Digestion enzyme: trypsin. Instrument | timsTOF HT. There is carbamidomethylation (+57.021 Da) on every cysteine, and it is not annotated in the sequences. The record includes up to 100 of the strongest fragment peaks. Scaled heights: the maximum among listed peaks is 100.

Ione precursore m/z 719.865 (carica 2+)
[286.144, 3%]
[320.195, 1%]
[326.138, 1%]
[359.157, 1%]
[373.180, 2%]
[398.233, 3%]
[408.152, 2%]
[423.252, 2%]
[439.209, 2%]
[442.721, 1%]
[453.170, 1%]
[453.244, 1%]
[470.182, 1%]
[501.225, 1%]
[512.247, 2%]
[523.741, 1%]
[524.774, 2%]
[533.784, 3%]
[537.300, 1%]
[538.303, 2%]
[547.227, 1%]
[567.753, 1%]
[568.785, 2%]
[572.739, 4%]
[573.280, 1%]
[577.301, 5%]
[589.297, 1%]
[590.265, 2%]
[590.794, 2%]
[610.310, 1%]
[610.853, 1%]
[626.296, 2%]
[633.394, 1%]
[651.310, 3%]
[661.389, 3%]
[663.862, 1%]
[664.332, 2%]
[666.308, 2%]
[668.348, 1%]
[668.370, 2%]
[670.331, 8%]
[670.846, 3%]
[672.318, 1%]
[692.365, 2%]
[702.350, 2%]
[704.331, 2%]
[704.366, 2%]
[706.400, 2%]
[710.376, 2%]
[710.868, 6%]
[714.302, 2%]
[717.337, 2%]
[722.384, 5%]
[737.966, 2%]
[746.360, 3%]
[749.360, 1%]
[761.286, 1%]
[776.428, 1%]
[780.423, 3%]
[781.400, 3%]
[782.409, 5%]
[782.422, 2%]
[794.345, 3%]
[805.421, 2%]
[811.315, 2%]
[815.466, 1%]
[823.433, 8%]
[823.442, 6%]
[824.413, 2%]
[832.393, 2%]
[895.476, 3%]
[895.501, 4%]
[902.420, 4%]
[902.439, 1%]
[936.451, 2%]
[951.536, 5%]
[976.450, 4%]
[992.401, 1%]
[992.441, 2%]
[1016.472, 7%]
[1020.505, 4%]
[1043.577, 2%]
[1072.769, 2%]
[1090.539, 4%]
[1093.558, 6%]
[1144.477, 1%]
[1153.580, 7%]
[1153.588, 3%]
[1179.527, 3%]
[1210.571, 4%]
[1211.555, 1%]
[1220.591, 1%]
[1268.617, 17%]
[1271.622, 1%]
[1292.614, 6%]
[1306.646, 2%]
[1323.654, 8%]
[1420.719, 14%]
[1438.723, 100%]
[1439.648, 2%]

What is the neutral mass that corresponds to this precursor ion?
1437.715 Da, calculated as (m/z − 1.00728) × 2.

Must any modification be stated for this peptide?
Nope.

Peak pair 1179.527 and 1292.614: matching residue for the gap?
The peaks are 113.087 apart, matching leucine or isoleucine (L/I) with residue mass 113.084.

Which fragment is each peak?
423.25 [y3 +YIK] | 537.30 [y4 +N] | 722.38 [y6 +NA] | 823.43 [y7 +T] | 951.54 [y8 +K] | 533.78 [y9^2 +D] | 1153.59 [y10 +S] | 577.30 [y10^2] | 1268.62 [y11 +D] | 670.33 [y12^2 +A] | 286.14 [b3 +VAD] | 717.34 [b7] | 902.42 [b9 +NA] | 1016.47 [b10 +N] | 1179.53 [b11 +Y] | 590.27 [b11^2] | 1292.61 [b12 +I] | 805.42 [y7-H2O] | 524.77 [y9-H2O^2] | 568.79 [y10-NH3^2] | 626.30 [y11-NH3^2] | 470.18 [b5-H2O] | 710.87 [prec-H2O^2] | 1438.72 [prec]

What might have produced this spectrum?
{"VADSDKTNANYIK": "99%"}

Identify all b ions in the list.
b3, b7, b9, b10, b11 and b12.